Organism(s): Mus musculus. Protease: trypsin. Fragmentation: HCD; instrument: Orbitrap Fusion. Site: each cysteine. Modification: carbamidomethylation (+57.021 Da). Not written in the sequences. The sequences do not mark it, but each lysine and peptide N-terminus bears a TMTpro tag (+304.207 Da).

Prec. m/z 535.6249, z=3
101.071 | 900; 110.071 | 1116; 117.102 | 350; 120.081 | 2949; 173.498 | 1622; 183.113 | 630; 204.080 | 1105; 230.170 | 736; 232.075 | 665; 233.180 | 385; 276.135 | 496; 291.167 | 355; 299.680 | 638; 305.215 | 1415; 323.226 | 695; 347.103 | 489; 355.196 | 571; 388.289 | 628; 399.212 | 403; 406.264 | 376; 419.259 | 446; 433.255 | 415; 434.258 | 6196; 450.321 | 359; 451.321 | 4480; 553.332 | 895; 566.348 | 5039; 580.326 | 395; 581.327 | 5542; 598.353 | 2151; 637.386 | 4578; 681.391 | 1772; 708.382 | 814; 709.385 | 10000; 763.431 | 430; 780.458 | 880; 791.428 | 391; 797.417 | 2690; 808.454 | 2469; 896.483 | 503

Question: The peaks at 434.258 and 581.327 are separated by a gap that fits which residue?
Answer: The two peaks differ by 147.069; this matches phenylalanine (F), residue mass 147.068.

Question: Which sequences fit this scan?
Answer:
- EFQVCADK | very strong, 99%

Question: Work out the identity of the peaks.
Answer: 101.071 -> Imm-Q | 120.081 -> Imm-F | 204.080 -> internal CA-CO | 232.075 -> internal CA | 276.135 -> internal FQ | 305.215 -> intact tag | 347.103 -> internal CAD | 399.212 -> y4^2+ | 406.264 -> a1 | 434.258 -> b1 | 451.321 -> y1 | 553.332 -> a2 | 566.348 -> y2 | 581.327 -> b2 | 637.386 -> y3 | 681.391 -> a3 | 709.385 -> b3 | 780.458 -> a4 | 791.428 -> b4-NH3 | 797.417 -> y4 | 808.454 -> b4 | 896.483 -> y5